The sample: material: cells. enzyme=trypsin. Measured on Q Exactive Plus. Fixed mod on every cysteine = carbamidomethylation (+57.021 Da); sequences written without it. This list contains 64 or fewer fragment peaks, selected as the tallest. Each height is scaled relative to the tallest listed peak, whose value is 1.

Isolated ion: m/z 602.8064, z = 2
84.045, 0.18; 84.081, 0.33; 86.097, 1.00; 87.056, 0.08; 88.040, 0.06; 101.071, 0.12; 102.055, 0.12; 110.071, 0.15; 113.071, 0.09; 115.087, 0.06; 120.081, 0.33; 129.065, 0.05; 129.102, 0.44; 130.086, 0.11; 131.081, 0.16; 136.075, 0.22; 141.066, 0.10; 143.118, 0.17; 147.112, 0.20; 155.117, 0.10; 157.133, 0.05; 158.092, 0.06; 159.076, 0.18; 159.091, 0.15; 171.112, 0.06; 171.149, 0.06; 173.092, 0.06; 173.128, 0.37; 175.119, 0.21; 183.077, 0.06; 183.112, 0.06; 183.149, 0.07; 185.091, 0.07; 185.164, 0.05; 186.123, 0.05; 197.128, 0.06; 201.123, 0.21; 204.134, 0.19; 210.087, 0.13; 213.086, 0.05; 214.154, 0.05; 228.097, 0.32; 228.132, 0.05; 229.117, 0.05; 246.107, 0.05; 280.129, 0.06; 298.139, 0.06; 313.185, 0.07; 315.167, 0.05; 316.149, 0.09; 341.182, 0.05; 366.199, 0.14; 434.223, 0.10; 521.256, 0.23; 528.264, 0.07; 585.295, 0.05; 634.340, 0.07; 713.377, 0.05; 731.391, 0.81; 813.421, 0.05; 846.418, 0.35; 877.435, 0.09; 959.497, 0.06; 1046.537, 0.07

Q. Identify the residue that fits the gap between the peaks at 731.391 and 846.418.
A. Gap of 115.027 observed, consistent with residue mass 115.027 for aspartate (D).

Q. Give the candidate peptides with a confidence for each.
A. ASSIDPLSTEGK
Confidence: near certain, 99%

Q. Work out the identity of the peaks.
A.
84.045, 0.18 Imm-E-H2O; 84.081, 0.33 Imm-K-NH3; 86.097, 1.00 Imm-L/I; 87.056, 0.08 ?; 88.040, 0.06 Imm-D; 101.071, 0.12 ?; 102.055, 0.12 Imm-E; 110.071, 0.15 ?; 113.071, 0.09 ?; 115.087, 0.06 ?; 120.081, 0.33 ?; 129.065, 0.05 ?; 129.102, 0.44 y(1)-H2O; 130.086, 0.11 y(1)-NH3; 131.081, 0.16 a(2); 136.075, 0.22 ?; 141.066, 0.10 b(2)-H2O; 143.118, 0.17 ?; 147.112, 0.20 y(1); 155.117, 0.10 ?; 157.133, 0.05 ?; 158.092, 0.06 ?; 159.076, 0.18 b(2); 159.091, 0.15 ?; 171.112, 0.06 ?; 171.149, 0.06 ?; 173.092, 0.06 ?; 173.128, 0.37 int. SI-CO; 175.119, 0.21 ?; 183.077, 0.06 ?; 183.112, 0.06 int. SI-H2O; 183.149, 0.07 ?; 185.091, 0.07 int. DP-CO; 185.164, 0.05 ?; 186.123, 0.05 y(2)-H2O; 197.128, 0.06 ?; 201.123, 0.21 int. SI; 204.134, 0.19 y(2); 210.087, 0.13 ?; 213.086, 0.05 int. DP; 214.154, 0.05 ?; 228.097, 0.32 b(3)-H2O; 228.132, 0.05 ?; 229.117, 0.05 int. ID; 246.107, 0.05 b(3); 280.129, 0.06 ?; 298.139, 0.06 ?; 313.185, 0.07 ?; 315.167, 0.05 y(3)-H2O; 316.149, 0.09 y(3)-NH3; 341.182, 0.05 b(4)-H2O; 366.199, 0.14 y(7)^2+; 434.223, 0.10 y(4); 521.256, 0.23 y(5); 528.264, 0.07 int. PLSTE; 585.295, 0.05 ?; 634.340, 0.07 y(6); 713.377, 0.05 y(7)-H2O; 731.391, 0.81 y(7); 813.421, 0.05 ?; 846.418, 0.35 y(8); 877.435, 0.09 ?; 959.497, 0.06 y(9); 1046.537, 0.07 y(10)

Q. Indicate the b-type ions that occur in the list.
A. b2 and b3.

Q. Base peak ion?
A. m/z 86.097 is due to Imm-L/I, that is, the immonium ion of leucine or isoleucine.

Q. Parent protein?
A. ABC transmembrane type-1 domain-containing protein (PTTT1_LOCUS41032, A0A8J9TAL0), residues 169 to 180.